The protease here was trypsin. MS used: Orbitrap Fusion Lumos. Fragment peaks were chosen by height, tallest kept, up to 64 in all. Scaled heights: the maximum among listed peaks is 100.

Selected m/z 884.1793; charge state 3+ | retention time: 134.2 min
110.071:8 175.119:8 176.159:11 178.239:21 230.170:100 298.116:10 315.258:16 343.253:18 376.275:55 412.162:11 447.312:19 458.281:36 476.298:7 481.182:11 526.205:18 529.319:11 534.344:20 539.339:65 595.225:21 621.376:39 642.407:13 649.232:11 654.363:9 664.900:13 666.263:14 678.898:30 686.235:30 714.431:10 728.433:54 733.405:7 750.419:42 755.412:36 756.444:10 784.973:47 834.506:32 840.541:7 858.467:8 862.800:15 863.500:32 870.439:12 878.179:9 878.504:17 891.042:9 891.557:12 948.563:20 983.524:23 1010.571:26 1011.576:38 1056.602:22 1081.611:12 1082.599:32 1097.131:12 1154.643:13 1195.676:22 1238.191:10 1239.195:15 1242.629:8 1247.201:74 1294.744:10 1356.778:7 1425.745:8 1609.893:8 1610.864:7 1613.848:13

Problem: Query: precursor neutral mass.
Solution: Result 2649.516 Da; calc: (m/z − 1.00728) × 3.

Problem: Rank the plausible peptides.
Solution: (tmt)-IDALNENK(tmt)VLVLDTDYK(tmt)
Match confidence: 0.99

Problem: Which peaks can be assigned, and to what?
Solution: 376.275: y1, 539.339: y2, 654.363: y3, 755.412: y4, 870.439: y5, 983.524: y6, 1082.599: y7, 1195.676: y8, 1294.744: y9, 1097.131: y15++, 1154.643: y16++, 343.253: b1, 458.281: b2, 529.319: b3, 642.407: b4, 756.444: b5, 1356.778: b8, 678.898: b8++, 728.433: b9++, 784.973: b10++, 834.506: b11++, 891.042: b12++, 948.563: b13++, 1056.602: b15++, 315.258: a1, 878.179: p-H2O+++, 878.504: p-NH3+++, 230.170: whole tag

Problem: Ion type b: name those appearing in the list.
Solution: b1, b2, b3, b4, b5, b8, b9, b10, b11, b12, b13 and b15.

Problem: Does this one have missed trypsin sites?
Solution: missed=1; after K8.

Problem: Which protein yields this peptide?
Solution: Beta-lactoglobulin (LGB, P02754, Bos taurus), residues 100 to 116.

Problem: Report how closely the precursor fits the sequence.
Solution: m/z calculated: 884.1805. Resulting error: -1.4 ppm.